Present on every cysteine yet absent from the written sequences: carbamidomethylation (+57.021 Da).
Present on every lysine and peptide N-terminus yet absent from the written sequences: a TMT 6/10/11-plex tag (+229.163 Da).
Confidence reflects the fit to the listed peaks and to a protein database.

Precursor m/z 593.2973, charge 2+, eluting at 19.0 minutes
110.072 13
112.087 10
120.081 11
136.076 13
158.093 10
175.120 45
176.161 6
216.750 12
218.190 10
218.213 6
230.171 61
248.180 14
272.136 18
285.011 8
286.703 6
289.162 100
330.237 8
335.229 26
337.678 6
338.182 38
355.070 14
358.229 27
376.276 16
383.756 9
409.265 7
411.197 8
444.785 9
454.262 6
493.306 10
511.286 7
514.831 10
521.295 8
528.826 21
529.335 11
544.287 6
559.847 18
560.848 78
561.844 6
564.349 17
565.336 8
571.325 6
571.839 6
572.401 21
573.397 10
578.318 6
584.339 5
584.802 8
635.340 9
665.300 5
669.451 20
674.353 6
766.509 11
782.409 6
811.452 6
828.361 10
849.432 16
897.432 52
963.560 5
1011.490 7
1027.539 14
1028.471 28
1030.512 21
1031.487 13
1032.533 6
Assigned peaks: 112.087 [imm R-NH3]; 120.081 [imm F]; 136.076 [imm Y]; 158.093 [y1-NH3]; 175.120 [y1]; 230.171 [intact tag]; 272.136 [y2-NH3]; 289.162 [y2]; 330.237 [a1]; 358.229 [b1]; 493.306 [a2]; 521.295 [b2]; 578.318 [b3]; 635.340 [b4]; 665.300 [y6]; 782.409 [b5]; 828.361 [y7]; 897.432 [b6]; 1011.490 [b7]
Best candidate: QYGGFDNR
Reliability: near certain, 99%
PTMs: only the fixed ones
Chemical formula: C49[13C]4H77N14[15N]O16
Intensity explained: 41%
Bond coverage: 7 of 7
Precursor neutral mass: 1184.580 Da
Stretches of unproven order: none

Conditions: The specimen is from Rattus norvegicus. Experimental condition: material: adenohypophysis; multiplexed conditions: negative control and GnRH (gonadorelin) treated. Digested with trypsin. Fragment spectra were generated by HCD and measured on Q Exactive HF.